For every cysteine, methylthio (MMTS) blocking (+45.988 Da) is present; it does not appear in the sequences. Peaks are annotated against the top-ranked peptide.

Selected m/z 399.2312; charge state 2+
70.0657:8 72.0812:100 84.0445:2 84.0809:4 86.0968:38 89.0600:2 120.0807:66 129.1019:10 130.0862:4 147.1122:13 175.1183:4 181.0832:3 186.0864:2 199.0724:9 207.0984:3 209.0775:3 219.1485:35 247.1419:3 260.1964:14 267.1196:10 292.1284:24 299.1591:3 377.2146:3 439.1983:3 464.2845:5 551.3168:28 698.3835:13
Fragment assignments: 147.1122 is y1, 260.1964 is y2, 464.2845 is y4, 551.3168 is y5, 698.3835 is y6, 247.1419 is b2, 129.1019 is y1-H2O, 130.0862 is y1-NH3, 219.1485 is a2, 292.1284 is internal FSG, 439.1983 is internal FSGF, 72.0812 is imm V, 84.0809 is imm K-NH3, 86.0968 is imm L/I, 120.0807 is imm F
Suggested sequence: VFSGFIK (0.99)
PTMs: none; Elemental formula: C40H60N8O9; Calculated mass: 796.4483 Da; Error: -0.6 ppm; Intensity explained: 87%; Bonds covered: 5 of 6; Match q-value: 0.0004; Source protein: Actin-related protein 2/3 complex subunit 1 (ARC40, P38328); Protein positions: 179-185; Measured neutral mass: 796.448 Da; Order not shown by the fragments: G4-F5

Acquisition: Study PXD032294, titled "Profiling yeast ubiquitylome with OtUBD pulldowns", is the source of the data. Organism: Saccharomyces cerevisiae. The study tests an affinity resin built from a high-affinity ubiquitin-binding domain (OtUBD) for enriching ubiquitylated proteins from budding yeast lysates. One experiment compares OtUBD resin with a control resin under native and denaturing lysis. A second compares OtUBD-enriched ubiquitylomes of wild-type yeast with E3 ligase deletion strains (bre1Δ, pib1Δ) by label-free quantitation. Experimental condition: material: whole cell lysate, affinity pulldown eluate; medium: YPD; time: mid-exponential phase. The protease used was trypsin. MS/MS acquired on Q Exactive.